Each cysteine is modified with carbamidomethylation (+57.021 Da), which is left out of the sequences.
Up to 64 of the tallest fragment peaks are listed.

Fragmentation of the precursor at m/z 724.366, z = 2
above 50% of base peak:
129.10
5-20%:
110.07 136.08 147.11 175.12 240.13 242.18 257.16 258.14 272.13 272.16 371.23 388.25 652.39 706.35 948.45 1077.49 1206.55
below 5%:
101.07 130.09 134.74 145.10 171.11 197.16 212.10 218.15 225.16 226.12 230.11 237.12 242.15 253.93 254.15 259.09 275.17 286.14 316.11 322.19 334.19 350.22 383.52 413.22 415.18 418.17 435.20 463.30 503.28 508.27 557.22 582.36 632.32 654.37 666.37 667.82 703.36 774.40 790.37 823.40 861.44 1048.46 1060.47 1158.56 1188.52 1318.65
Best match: LKEESSAAEDLQK [near certain, 99%]
Mods: none | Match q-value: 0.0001
Peak identities:
  101.07 Q immonium
  129.10 y1-H2O
  130.09 y1-NH3
  147.11 y1
  212.10 internal SAA-H2O
  225.16 b2-NH3
  230.11 internal SAA
  242.18 b2
  257.16 y2-H2O
  258.14 y2-NH3
  275.17 y2
  316.11 internal AED
  371.23 b3
  388.25 y3
  503.28 y4
  632.32 y5
  667.82 y12²⁺
  703.36 y6
  774.40 y7
  861.44 y8
  948.45 y9
  1060.47 b10
  1077.49 y10
  1188.52 y11-H2O
  1206.55 y11

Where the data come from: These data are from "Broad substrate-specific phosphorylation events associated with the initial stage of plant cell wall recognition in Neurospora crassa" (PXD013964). Species: Neurospora crassa. Conditions of this sample: strain: FGSC 2489; genotype: wild type; medium: Vogel's salts, pre-grown on 2% sucrose; treatment: glucomannodextrins; dose: 2 mM; time: 2 minute. Digestion protease: trypsin. Instrument: Q Exactive.